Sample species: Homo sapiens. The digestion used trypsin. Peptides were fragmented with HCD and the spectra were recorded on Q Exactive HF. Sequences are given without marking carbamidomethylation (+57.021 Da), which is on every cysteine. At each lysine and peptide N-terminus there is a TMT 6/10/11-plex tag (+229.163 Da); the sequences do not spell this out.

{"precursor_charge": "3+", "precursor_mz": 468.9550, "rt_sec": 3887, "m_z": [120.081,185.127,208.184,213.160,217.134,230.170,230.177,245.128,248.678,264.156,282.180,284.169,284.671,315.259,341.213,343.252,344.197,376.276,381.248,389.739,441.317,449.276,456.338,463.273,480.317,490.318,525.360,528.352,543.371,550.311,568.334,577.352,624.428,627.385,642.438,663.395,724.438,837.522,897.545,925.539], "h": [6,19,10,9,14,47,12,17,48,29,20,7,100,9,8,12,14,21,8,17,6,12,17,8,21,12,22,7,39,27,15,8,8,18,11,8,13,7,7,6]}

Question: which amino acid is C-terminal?
K (lysine).

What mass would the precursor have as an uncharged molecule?
Multiplying (m/z − 1.00728) by 3 gives a neutral mass of 1403.843 Da.

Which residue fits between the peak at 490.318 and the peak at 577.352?
The gap is 87.034, which matches serine (S), residue mass 87.032.

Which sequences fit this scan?
1) ILSVADSNK | near certain

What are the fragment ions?
y1	376.276
y2	490.318
y3	577.352
b1	343.252
b2	456.338
b3	543.371
b4	642.438
b3-H2O	525.360
b4-H2O	624.428
a1	315.259
precursor-NH3+++	463.273
cleaved tag	230.170

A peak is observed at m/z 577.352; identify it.
Ion: y3. m/z: 577.352. Corresponds to the last 3 residues (SNK), charge 1+.

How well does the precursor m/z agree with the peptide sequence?
Calc. m/z 468.9536, error +3.0 ppm.

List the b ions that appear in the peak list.
b1, b2, b3 and b4.

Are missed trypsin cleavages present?
None present.